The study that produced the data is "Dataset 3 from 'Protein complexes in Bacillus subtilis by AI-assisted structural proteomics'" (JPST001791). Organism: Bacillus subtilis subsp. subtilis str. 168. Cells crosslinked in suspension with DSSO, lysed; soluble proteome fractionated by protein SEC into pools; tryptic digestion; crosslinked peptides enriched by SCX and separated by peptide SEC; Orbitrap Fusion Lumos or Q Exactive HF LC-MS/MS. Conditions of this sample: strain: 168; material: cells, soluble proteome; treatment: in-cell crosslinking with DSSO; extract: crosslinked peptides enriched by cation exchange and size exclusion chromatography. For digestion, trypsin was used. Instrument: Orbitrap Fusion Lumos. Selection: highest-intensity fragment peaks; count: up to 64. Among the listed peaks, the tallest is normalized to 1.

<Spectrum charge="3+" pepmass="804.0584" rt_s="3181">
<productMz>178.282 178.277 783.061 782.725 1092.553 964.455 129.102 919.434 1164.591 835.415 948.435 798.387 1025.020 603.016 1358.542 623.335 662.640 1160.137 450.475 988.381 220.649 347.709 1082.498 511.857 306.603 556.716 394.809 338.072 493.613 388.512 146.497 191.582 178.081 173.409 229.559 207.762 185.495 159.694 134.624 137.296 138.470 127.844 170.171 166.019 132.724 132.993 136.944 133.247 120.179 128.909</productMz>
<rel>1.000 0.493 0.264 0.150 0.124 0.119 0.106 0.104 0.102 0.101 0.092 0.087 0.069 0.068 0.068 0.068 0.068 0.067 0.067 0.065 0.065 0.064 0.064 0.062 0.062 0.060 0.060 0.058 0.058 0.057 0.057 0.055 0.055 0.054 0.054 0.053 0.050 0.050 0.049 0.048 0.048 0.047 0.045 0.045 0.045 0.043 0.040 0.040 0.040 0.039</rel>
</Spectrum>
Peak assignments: y(7) (835.415), y(8) +E (964.455), y(9) +K (1092.553), y(17)²⁺ (1025.020), b(8) (948.435), precursor-CH4SO³⁺ (782.725), precursor-NH3³⁺ (798.387), precursor-CH4SO³⁺ isotope (783.061)
Possible sequences:
  DM(ox)VKEEISELQKETETLSER | 0.90
Mods: oxidation on M2 | Formula: C99H168N26O41S | Mass error: -2.0 ppm | Share of listed intensity explained: 21% | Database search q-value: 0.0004 | Neutral mass: 2409.153 Da